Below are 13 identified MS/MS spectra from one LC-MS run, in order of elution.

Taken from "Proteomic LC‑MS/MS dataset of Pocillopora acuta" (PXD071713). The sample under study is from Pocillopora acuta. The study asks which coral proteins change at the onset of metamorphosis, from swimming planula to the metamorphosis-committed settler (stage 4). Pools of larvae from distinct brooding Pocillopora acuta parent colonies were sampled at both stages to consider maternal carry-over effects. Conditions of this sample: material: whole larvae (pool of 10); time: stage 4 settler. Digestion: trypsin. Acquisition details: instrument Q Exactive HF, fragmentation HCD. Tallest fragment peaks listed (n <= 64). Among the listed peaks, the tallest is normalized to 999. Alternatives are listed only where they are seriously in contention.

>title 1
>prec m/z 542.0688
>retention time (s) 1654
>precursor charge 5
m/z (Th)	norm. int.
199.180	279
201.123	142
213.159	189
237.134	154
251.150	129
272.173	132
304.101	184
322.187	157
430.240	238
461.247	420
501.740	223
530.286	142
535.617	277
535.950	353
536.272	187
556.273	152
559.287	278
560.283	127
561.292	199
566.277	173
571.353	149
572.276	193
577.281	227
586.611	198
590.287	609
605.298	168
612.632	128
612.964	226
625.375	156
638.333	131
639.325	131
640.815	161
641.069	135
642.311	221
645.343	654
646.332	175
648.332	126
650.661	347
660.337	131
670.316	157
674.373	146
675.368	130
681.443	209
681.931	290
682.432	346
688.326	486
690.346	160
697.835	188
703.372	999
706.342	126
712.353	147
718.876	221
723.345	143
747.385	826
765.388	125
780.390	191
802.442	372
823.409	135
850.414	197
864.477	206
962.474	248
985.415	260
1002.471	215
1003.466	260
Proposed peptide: FGVVHGSVEVHFQPSHC[Carbamidomethyl]VIETGQR 90%
Chemical formula: C119H180N36O35S
Mass error: -2.1 ppm
Order taken from the database: F1-F12, P14-H16, T21-R24
Peak annotations: 703.372 [y6], 590.287 [y5], 461.247 [y4], 802.442 [y7], 962.474 [y8], 642.311 [y11(2+)], 572.276 [y5-18], 697.835 [y12-17(2+)], 712.353 [b13(2+)], 639.325 [b12-18(2+)], 648.332 [b12(2+)], 706.342 [y12(2+)]

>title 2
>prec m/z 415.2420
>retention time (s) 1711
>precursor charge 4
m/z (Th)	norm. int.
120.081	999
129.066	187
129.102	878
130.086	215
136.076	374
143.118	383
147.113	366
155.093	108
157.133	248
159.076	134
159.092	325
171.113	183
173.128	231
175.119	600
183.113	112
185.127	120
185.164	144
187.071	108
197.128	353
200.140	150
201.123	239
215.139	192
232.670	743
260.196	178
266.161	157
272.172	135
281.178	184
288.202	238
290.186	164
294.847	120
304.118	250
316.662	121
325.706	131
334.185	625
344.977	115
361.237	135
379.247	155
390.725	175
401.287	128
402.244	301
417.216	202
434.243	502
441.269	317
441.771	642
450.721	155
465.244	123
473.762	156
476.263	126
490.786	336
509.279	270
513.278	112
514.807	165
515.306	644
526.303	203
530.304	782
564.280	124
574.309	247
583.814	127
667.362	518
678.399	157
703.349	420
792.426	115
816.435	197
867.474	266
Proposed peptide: HKLLDALSLHQLNR 99%
Chemical formula: C73H124N24O20
Mass error: -2.1 ppm
Order taken from the database: H1-K2, L12-N13
Peak annotations: 530.304 [y4], 334.185 [y5(2+)], 175.119 [y1], 667.362 [y5], 434.243 [y7(2+)], 490.786 [y8(2+)], 402.244 [y3], 867.474 [y7], 526.303 [y9(2+)], 390.725 [y6(2+)], 266.161 [b2], 678.399 [b6], 379.247 [b3], 361.237 [b3-18], 583.814 [y10(2+)], 513.278 [y4-17]

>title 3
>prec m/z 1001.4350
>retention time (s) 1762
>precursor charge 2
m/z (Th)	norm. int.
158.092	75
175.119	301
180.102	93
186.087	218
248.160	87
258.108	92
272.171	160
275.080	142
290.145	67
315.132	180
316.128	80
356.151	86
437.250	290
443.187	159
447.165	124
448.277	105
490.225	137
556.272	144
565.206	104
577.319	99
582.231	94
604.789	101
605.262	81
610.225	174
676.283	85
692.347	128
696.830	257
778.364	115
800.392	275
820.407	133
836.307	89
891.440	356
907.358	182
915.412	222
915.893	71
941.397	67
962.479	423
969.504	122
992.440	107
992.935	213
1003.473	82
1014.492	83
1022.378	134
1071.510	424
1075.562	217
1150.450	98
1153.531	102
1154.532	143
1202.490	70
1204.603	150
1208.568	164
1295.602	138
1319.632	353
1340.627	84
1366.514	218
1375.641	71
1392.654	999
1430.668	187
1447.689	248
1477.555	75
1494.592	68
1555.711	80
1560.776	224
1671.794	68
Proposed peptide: ATC[Carbamidomethyl]NYPSHGVDFTDYVR 90%
Chemical formula: C87H124N24O29S
Mass error: -6.6 ppm
Order taken from the database: A1-N4, F12-D14, Y15-V16
Peak annotations: 1392.654 [y12], 1071.510 [y9], 175.119 [y1], 437.250 [y3], 800.392 [y6], 696.830 [y12(2+)], 915.412 [y7], 992.935 [p-17(2+)], 610.225 [b5], 1208.568 [y10], 275.080 [int(C[Carbamidomethyl]N)], 1295.602 [y11], 447.165 [b4], 778.364 [y13(2+)], 992.440 [p-18(2+)], 604.789 [y10(2+)], 582.231 [a5], 1014.492 [y8], 1555.711 [y13], 158.092 [y1-17], 1202.490 [b11]
Probably co-isolated: NAEQLQDELAAQDESITK [z=2] - 186.087 [b2], 248.160 [y2], 315.132 [b3], 443.187 [b4], 448.277 [y4], 556.272 [b5], 577.319 [y5], 692.347 [y6], 820.407 [y7], 891.440 [y8], 962.479 [y9], 1075.562 [y10], 1204.603 [y11], 1319.632 [y12], 1447.689 [y13], 1560.776 [y14]

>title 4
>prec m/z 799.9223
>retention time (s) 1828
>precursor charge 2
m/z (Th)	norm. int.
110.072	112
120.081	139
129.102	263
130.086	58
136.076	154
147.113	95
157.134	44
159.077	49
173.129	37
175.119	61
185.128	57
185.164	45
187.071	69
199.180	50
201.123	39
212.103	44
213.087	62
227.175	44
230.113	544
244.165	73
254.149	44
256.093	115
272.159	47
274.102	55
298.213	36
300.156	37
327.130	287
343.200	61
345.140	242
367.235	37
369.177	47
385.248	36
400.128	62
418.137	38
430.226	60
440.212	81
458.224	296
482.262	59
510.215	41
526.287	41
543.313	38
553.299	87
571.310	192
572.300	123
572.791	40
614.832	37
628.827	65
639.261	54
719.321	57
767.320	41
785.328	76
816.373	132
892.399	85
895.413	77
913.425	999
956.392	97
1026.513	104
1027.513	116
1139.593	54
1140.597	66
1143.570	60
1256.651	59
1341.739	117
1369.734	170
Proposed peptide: RLEKGESIDDLIPN 90%
Chemical formula: C68H115N19O25
Mass error: -0.7 ppm
Order taken from the database: R1-D9, P13-N14
Peak annotations: 230.113 [y2], 571.310 [y5], 1369.734 [b12], 1341.739 [a12], 553.299 [y5-18], 628.827 [b11(2+)], 213.087 [y2-17], 343.200 [y3], 1143.570 [b10], 1256.651 [b11], 212.103 [y2-18]
Probably co-isolated: DASAILLPPGEEEQK [z=2] - 147.113 [y1], 187.071 [b2], 274.102 [b3], 345.140 [b4], 458.224 [b5], 719.321 [y6], 816.373 [y7], 913.425 [y8], 1026.513 [y9], 1139.593 [y10]

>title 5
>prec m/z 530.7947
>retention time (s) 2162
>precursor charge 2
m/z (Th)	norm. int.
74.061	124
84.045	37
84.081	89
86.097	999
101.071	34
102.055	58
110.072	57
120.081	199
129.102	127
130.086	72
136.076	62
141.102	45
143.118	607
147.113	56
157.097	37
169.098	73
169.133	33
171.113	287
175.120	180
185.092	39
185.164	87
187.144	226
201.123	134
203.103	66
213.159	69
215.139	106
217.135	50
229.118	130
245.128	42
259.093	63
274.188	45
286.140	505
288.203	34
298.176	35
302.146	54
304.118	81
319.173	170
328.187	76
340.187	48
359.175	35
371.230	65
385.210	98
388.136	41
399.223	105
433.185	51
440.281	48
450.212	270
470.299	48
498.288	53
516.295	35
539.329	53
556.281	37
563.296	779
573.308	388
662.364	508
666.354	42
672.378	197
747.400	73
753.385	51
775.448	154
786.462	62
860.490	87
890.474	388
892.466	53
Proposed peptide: GIDLVIMGSR 99%
Chemical formula: C45H81N13O14S
Mass error: +0.2 ppm
Order taken from the database: G1-I2, G8-S9
Peak annotations: 86.097 [imm L/I], 563.296 [y5], 143.118 [a2], 662.364 [y6], 286.140 [b3], 890.474 [y8], 171.113 [b2], 450.212 [y4], 175.120 [y1], 319.173 [y3], 775.448 [y7], 201.123 [int(ID-28)], 229.118 [int(ID)], 399.223 [b4], 185.164 [int(LV-28)], 328.187 [int(DLV)], 213.159 [int(LV)], 371.230 [a4], 302.146 [y3-17], 498.288 [b5], 433.185 [y4-17], 470.299 [a5]

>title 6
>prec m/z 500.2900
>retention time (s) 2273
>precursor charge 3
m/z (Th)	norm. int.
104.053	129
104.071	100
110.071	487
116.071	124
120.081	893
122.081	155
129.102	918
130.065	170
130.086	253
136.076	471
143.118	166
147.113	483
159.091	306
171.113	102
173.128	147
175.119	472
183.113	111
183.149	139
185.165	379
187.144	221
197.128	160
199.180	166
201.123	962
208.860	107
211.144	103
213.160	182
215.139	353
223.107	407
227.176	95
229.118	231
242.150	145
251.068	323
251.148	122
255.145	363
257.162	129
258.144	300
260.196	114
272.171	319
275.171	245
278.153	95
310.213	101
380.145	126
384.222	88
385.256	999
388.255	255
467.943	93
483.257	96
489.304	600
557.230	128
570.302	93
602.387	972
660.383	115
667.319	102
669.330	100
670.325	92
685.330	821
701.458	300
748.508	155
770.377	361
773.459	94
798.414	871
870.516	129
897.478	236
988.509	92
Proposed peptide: KPSAWDLVITLQK 99%
Chemical formula: C70H115N17O19
Mass error: -4.9 ppm
Order taken from the database: K1-A4
Peak annotations: 602.387 [y5], 129.102 [y1-18], 798.414 [b7], 685.330 [b6], 489.304 [y4], 147.113 [y1], 159.091 [imm W], 701.458 [y6], 258.144 [y2-17], 388.255 [y3], 130.086 [y1-17], 275.171 [y2], 897.478 [b8], 257.162 [y2-18], 667.319 [b6-18], 570.302 [b5], 384.222 [b4]

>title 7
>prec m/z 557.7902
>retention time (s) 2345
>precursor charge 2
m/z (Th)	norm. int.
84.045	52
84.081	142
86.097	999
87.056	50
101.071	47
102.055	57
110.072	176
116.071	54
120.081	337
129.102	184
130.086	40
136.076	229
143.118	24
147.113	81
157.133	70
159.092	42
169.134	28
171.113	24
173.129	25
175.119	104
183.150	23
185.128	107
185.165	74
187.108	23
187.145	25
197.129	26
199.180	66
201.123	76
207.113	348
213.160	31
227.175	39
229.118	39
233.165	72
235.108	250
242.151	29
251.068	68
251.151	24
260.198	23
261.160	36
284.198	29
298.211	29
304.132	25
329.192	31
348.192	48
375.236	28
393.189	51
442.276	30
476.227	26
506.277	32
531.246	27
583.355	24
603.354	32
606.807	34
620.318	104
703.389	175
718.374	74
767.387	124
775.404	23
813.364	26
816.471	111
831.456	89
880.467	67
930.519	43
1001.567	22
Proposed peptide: SFLFNLAM[Oxidation]R 99%
Chemical formula: C51H79N13O13S
Mass error: +1.6 ppm
Order taken from the database: S1-F2, A7-M8
Peak annotations: 86.097 [imm L/I], 207.113 [a2], 120.081 [imm F], 235.108 [b2], 703.389 [y6-64], 767.387 [y6], 816.471 [y7-64], 185.128 [int(LA)], 620.318 [y5], 175.119 [y1], 233.165 [int(FL-28)], 157.133 [int(LA-28)], 880.467 [y7], 393.189 [y3], 87.056 [imm N], 348.192 [b3], 261.160 [int(FL)], 506.277 [y4], 329.192 [y3-64], 442.276 [y4-64]

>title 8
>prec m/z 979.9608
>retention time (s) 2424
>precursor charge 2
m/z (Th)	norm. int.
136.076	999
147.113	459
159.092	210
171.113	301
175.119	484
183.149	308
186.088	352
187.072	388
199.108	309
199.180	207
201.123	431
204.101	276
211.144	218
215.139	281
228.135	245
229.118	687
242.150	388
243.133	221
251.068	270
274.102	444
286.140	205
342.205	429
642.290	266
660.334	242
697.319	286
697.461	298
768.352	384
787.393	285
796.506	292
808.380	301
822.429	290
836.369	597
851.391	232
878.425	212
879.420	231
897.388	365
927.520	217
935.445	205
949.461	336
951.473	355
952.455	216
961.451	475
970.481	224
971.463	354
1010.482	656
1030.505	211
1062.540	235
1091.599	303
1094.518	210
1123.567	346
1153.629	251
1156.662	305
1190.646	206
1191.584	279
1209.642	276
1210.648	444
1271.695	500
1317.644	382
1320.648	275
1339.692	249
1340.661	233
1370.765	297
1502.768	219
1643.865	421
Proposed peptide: [Gln->pyro-Glu]-QALTNMGHILEAGGSSFDK 90%
Chemical formula: C84H131N23O29S
Mass error: -6.8 ppm
Order taken from the database: Q1-M6, G7-H8, G14-D18
Peak annotations: 1010.482 [y10], 836.369 [b8], 147.113 [y1], 768.352 [y8], 1317.644 [y13], 897.388 [y9], 971.463 [p-17(2+)], 186.088 [int(AGG)], 1123.567 [y11], 949.461 [b9], 808.380 [a8], 697.319 [y7], 1191.584 [b11], 642.290 [b6], 660.334 [b13(2+)], 1062.540 [b10]
Probably co-isolated: VELLYEGPQDDPVALGIK [z=2] - 229.118 [b2], 342.205 [b3], 697.461 [y7], 927.520 [y9], 1209.642 [y12]

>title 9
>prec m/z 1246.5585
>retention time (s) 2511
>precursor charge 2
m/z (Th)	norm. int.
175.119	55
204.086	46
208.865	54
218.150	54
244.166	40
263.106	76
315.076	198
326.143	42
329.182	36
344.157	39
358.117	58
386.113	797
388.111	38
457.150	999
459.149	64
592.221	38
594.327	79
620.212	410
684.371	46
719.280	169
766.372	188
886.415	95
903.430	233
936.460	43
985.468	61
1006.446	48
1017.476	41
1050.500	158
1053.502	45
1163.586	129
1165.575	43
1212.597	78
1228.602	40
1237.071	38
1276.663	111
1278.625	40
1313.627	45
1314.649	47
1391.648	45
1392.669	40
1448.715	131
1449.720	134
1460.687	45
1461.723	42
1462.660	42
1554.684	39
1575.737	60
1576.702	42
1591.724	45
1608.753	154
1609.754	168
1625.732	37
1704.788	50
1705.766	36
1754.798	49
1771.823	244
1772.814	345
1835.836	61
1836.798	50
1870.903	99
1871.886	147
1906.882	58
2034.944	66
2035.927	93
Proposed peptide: GGQTIEAMEDFTGGLGEDFDFKK 90%
Chemical formula: C109H162N26O39S
Mass error: -7.6 ppm
Order taken from the database: G1-T4, G13-L15, G16-D18, F19-K23
Peak annotations: 2035.927 [y18], 1212.597 [y11], 985.468 [y8], 1835.836 [y16], 1575.737 [y14], 1906.882 [y17], 1704.788 [y15], 684.371 [y5], 1313.627 [y12], 1460.687 [y13], 326.143 [b4-18], 344.157 [b4]

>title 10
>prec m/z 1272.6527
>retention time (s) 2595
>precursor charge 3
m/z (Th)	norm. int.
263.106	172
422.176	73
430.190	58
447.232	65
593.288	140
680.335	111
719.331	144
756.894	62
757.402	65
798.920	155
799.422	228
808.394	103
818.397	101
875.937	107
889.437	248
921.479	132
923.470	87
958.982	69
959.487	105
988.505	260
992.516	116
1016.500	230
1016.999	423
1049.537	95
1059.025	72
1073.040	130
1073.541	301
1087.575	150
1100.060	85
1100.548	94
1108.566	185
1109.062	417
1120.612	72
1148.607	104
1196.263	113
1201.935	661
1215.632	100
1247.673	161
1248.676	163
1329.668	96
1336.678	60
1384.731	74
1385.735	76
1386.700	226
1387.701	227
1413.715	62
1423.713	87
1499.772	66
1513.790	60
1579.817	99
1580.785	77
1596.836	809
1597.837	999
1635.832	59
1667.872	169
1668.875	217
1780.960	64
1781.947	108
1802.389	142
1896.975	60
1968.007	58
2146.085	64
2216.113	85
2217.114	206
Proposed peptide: VLPGGQSFEWLRPQELLDAQQSSEKAEFVVGGASR 90%
Chemical formula: C169H263N47O54
Mass error: +2.2 ppm
Order taken from the database: V1-L2, P3-D18, A19-Q21, S23-E24, E27-V29, G31-R35
Peak annotations: 1201.935 [y33(3+)], 1802.389 [y33(2+)], 921.479 [y9], 992.516 [y10], 875.937 [y17(2+)], 1423.713 [y14], 1580.785 [y28-17(2+)], 1120.612 [y11], 447.232 [y5], 1336.678 [y13], 1635.832 [b29(2+)]

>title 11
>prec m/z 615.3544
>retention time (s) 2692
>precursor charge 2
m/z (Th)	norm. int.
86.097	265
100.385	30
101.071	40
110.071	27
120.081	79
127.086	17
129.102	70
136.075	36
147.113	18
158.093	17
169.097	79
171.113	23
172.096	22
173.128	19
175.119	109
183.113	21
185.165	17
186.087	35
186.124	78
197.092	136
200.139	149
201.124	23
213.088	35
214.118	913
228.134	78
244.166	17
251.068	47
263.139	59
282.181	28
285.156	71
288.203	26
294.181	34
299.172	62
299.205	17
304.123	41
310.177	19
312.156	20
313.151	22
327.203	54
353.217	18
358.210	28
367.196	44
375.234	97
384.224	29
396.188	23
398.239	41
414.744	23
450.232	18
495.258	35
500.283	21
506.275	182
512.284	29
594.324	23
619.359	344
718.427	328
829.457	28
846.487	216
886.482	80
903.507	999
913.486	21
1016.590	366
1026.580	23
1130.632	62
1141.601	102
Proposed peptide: VNIGQVIMSLR 99%
Chemical formula: C53H96N16O15S
Mass error: -1.6 ppm
Order taken from the database: none
Peak annotations: 903.507 [y8], 214.118 [b2], 1016.590 [y9], 619.359 [y5], 718.427 [y6], 86.097 [imm L/I], 846.487 [y7], 506.275 [y4], 200.139 [int(NI-28)], 197.092 [b2-17], 175.119 [y1], 375.234 [y3], 886.482 [y8-17], 228.134 [int(NI)], 186.124 [a2], 285.156 [int(NIG)], 299.172 [int(IGQ)], 1130.632 [y10], 327.203 [b3], 367.196 [b4-17], 398.239 [int(IGQV)], 101.071 [imm Q], 495.258 [b5-17], 186.087 [int(GQ)], 512.284 [b5], 384.224 [b4], 358.210 [y3-17], 829.457 [y7-17], 288.203 [y2], 594.324 [b6-17], 414.744 [y7-18(2+)], 171.113 [int(IG)], 201.124 [int(SL)], 500.283 [y9-17(2+)], 183.113 [int(SL-18)], 173.128 [int(SL-28)], 310.177 [b3-17], 158.093 [y1-17], 299.205 [a3]

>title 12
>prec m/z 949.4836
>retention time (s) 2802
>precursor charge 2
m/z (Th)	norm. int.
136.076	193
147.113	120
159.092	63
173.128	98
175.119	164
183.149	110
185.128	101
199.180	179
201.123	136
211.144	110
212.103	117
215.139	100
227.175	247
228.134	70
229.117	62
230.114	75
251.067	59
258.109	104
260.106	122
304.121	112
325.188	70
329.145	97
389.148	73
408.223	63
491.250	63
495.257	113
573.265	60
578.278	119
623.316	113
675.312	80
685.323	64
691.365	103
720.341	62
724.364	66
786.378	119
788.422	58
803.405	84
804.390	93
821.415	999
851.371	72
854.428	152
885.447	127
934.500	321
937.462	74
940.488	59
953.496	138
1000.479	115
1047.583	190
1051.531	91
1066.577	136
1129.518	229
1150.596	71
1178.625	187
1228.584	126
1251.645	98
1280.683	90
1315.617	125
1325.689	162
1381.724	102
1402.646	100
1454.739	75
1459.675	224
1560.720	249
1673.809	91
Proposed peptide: LAMQEFMLLPTGASNFK 99%
Chemical formula: C86H136N20O24S2
Mass error: +2.6 ppm
Order taken from the database: L1-A2, M3-Q4, G12-A13, N15-F16
Peak annotations: 821.415 [y8], 934.500 [y9], 1047.583 [y10], 1178.625 [y11], 1325.689 [y12], 147.113 [y1], 212.103 [int(TGA-18)], 495.257 [y4], 623.316 [y6], 185.128 [b2], 804.390 [y8-17], 803.405 [y8-18], 230.114 [int(TGA)], 1454.739 [y13], 389.148 [int(MQE)], 851.371 [b7], 724.364 [y7], 408.223 [y3], 720.341 [b6], 573.265 [b5]

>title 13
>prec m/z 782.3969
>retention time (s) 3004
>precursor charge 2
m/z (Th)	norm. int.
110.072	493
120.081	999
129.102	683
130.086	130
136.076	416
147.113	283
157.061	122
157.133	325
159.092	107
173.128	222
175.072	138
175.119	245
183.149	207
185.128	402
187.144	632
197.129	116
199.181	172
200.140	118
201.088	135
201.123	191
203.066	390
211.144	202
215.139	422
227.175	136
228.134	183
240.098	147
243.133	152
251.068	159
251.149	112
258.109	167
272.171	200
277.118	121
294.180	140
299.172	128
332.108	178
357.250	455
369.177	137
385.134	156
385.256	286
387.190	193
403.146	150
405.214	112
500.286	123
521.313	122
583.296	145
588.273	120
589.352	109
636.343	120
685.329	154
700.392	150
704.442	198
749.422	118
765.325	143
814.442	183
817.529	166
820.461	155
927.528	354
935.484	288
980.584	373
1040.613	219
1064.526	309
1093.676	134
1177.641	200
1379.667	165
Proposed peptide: LASDLEDALDNIFK 99%
Chemical formula: C69H110N16O25
Mass error: -2.3 ppm
Order taken from the database: L1-A2, S3-D4, N11-I12
Peak annotations: 120.081 [imm F], 129.102 [y1-18], 185.128 [b2], 157.133 [a2], 1064.526 [y9], 935.484 [y8], 147.113 [y1], 387.190 [b4], 1379.667 [y12], 820.461 [y7], 294.180 [y2], 369.177 [b4-18], 130.086 [y1-17], 521.313 [y4], 636.343 [y5], 749.422 [y6]